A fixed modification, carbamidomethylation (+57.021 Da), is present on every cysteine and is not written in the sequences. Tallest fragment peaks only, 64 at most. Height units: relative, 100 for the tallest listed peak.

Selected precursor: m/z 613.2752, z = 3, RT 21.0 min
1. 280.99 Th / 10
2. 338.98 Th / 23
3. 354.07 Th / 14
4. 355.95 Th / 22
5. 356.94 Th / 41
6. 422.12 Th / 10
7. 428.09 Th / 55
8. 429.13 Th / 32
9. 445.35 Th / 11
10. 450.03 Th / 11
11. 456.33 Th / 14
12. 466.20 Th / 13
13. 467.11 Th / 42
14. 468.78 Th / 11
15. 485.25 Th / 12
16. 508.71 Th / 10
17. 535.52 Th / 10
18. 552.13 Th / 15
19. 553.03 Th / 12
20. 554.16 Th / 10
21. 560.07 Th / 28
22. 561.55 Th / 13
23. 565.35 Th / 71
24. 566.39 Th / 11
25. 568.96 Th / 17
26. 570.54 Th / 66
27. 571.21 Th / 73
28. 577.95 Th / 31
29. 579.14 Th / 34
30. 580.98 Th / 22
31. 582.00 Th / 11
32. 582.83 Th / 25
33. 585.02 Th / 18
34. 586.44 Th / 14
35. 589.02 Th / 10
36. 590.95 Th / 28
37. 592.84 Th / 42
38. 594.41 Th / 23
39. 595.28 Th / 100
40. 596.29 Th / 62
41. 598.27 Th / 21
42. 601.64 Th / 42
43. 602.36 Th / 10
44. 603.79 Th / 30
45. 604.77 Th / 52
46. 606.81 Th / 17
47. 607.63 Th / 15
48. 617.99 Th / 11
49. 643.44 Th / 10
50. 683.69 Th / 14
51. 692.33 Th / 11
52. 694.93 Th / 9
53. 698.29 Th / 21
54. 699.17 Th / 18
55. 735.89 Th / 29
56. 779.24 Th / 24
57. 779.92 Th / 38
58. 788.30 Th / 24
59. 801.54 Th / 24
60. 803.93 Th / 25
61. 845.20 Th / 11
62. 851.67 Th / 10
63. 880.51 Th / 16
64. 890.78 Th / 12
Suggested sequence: (ac)-THSSQDAGSHGIQEEGR - near certain
Mods: acetylation on the N-terminus; Mass error: +2.8 ppm; Matched intensity: 13%; Measured neutral mass: 1836.804 Da
Ions assigned: 280.99 b_2 | 535.52 y_10^2 | 571.21 y_11^2 | 692.33 y_13^2 | 698.29 b_6 | 735.89 y_14^2 | 788.30 y_7 | 803.93 b_15^2

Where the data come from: The protein sample was treated with trypsin for digestion. Fragmentation was carried out by CID. Expect fragment mass errors of up to 0.5 m/z.